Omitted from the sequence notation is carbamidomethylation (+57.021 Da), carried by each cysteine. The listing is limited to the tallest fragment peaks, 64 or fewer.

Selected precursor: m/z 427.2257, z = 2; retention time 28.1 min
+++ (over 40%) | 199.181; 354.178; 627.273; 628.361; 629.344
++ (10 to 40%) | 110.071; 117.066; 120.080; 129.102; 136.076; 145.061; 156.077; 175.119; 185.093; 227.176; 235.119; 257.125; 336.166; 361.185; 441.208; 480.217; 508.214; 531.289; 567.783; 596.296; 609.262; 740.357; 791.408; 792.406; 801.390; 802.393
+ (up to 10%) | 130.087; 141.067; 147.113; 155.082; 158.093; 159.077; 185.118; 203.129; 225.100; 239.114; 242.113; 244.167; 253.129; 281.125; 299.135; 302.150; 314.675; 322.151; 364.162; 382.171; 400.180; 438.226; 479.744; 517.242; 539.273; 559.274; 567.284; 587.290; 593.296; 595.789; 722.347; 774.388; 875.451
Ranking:
- IIGESPHT (very high, 99%)
Mods: none
Formula: C37H60N10O13
Mass error: +3.2 ppm
Explained intensity: 40%
Bond coverage: 5 of 7
Protein match: Vitellogenin 3, phosvitinless isoform X1 (vtg3, A0AC58GPD5)
Position in protein: 72-79
Peptide ends: one end was not made by the enzyme
Identified fragments: H immonium 110.071, a2 199.181, b2 227.176, y2-H2O 239.114, y2 257.125, SPH internal 322.151, y3-H2O 336.166, y3 354.178, y4 441.208, y6-H2O 609.262, y6 627.273, y7-H2O 722.347, y7 740.357

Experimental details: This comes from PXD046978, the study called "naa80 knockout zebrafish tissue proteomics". The sample was prepared from Danio rerio. Conditions of this sample: material: gut; genotype: wild type. Digestion protease: trypsin. Instrument: Orbitrap Exploris 480; fragmentation: HCD.